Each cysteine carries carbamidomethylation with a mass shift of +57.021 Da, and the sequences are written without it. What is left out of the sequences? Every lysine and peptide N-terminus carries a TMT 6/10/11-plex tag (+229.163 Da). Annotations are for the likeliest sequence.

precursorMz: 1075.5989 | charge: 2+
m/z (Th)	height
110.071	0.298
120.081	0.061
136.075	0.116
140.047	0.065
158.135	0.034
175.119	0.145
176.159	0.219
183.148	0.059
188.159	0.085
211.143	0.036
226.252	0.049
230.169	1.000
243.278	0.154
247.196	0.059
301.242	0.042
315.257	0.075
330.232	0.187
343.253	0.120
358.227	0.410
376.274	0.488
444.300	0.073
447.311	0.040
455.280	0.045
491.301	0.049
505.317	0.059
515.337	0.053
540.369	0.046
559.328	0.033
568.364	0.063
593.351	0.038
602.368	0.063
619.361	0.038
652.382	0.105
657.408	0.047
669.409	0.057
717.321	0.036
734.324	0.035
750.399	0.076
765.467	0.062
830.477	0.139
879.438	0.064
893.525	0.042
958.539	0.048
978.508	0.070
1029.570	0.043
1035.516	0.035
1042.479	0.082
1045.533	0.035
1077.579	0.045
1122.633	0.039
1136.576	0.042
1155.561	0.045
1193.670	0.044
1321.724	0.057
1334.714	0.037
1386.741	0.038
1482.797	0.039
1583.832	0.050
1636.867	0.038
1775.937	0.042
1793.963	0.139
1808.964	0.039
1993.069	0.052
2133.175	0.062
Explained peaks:
y1 +K	376.274
y2 +D	491.301
y3 +Q	619.361
y4 +M	750.399
y5 +E	879.438
y6 +V	978.508
y7 +V	1077.579
y10 +GSL	1334.714
b1 +Q	358.227
b2 +P	455.280
b3 +I	568.364
b4 +T	669.409
y14-NH3	1775.937
b4-NH3	652.382
a1	330.232
a3	540.369
immonium F	120.081
whole tag	230.169
Best hit: QPITFGSLVVEMQDK (0.99)
Mods: only the fixed ones | Formula: C91[13C]8H162N20[15N]2O28S | Monoisotopic mass: 2149.1859 Da | Mass error: -1.2 ppm | Matched intensity: 47% | Backbone bonds with an ion: 12 of 14 | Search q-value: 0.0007 | Protein: Uncharacterized protein (NEMVEDRAFT_v1g31844, A7RK45) | Stretches of unproven order: G6-L8

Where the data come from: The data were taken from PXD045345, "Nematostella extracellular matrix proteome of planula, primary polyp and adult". The material is from Nematostella vectensis. The protease here was trypsin. Instrument = Q Exactive.